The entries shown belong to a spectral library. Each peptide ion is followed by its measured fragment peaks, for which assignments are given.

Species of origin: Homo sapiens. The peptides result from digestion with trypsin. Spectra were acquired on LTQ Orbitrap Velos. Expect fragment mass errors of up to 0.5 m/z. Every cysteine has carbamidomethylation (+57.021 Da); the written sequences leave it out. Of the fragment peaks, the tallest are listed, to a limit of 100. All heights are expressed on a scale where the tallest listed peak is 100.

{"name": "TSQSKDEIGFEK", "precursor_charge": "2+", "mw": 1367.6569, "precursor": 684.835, "peakList": {"198.09": 2, "199.16": 2, "206.19": 2, "207.12": 3, "216.24": 2, "221.17": 2, "222.19": 3, "223.21": 2, "226.17": 2, "227.19": 1, "230.15": 4, "240.21": 4, "242.28": 2, "249.14": 2, "258.26": [17, "y2-H2O"], "264.23": 4, "267.17": 5, "276.34": [11, "y2"], "299.18": [6, "b3-H2O"], "325.20": 9, "326.26": 6, "341.18": 35, "342.18": 18, "353.26": 4, "355.13": 17, "404.26": [34, "b4"], "405.37": 13, "415.30": 5, "423.52": 8, "429.18": 59, "430.17": 29, "480.36": [42, "y4"], "481.32": [10, "y4 M+1"], "483.45": [5, "y8 2+"], "487.35": 7, "552.44": 10, "573.09": 14, "574.01": 11, "582.20": 100, "583.00": 22, "591.08": [20, "y10 2+"], "593.38": [41, "y5"], "594.41": [16, "y5 M+1"], "634.74": [56, "y11 2+"], "647.31": [14, "b6"], "649.61": 28, "654.18": 32, "657.69": 11, "704.57": [8, "y6-H2O"], "722.53": [34, "y6"], "723.52": [10, "y6 M+1"], "725.15": 5, "758.51": [5, "b7-H2O"], "766.57": 8, "774.49": 5, "776.55": [12, "b7"], "777.56": [6, "b7 M+1"], "799.37": 6, "819.67": 6, "837.52": [76, "y7"], "838.52": [32, "y7 M+1"], "861.59": [6, "a8"], "870.69": 14, "871.61": 9, "889.58": [15, "b8"], "895.62": 8, "928.59": [6, "b9-H2O"], "929.62": 6, "946.61": [18, "b9"], "947.54": [12, "b9 M+1"], "963.60": 5, "964.82": 5, "965.64": [25, "y8"], "966.70": [17, "y8 M+1"], "1016.66": 5, "1017.63": 6, "1023.52": 4, "1025.71": 3, "1034.75": 11, "1052.66": [50, "y9"], "1053.66": [30, "y9 M+1"], "1076.67": [3, "b10-NH3"], "1093.71": [9, "b10"], "1094.69": [7, "b10 M+1"], "1121.64": 3, "1137.79": 6, "1138.70": 11, "1139.72": 6, "1145.84": 3, "1163.71": [8, "y10-NH3"], "1164.78": [4, "y10-NH3 M+1"], "1180.72": [8, "y10"], "1205.60": [3, "b11-NH3"], "1222.77": [10, "b11"], "1223.74": [7, "b11 M+1"], "1232.91": 2, "1240.90": 3, "1241.91": 2, "1277.82": 1, "1278.79": 2}}
Estimated probability: 0.99